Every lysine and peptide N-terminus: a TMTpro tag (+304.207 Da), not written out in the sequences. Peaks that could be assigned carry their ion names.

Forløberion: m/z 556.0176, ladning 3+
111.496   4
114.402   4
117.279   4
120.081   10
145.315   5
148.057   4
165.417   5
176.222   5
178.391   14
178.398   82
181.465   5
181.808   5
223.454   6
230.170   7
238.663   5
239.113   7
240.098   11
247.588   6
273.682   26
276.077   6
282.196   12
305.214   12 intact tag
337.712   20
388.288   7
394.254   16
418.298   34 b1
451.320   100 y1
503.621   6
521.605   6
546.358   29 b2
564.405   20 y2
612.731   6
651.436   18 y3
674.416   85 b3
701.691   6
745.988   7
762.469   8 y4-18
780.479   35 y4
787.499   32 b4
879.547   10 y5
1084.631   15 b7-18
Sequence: IQQLVESIK
Match confidence: near certain
Formula: C63[13C]14H134N14[15N]4O21
Monoisotopic mass: 1665.0322 Da
Explained intensity: 56%
Backbone bonds with an ion: 8 of 8
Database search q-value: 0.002
Protein: Membrane-anchored lipid-binding protein YSP2 (YSP2, Q06681)
Position in protein: 1404-1412
Measured neutral mass: 1665.031 Da

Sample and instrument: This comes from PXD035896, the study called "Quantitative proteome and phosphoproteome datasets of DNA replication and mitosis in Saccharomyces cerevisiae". Sample origin: Saccharomyces cerevisiae. The study profiles proteome and phosphoproteome changes during S-phase progression and mitotic arrest in budding yeast. Triplicate cultures were synchronized in G1 with alpha factor and released into fresh medium (harvested at 30 and 40 min, early and late S-phase) or into nocodazole (harvested at 90 min, mitotic arrest). Samples were multiplexed with TMT isobaric tags. Experimental condition: strain: W303; material: cells; genotype: wild type; medium: YEPD (yeast extract, peptone, glucose); method: TMT isobaric labelling. The peptides result from digestion with trypsin. Peptides were fragmented with HCD.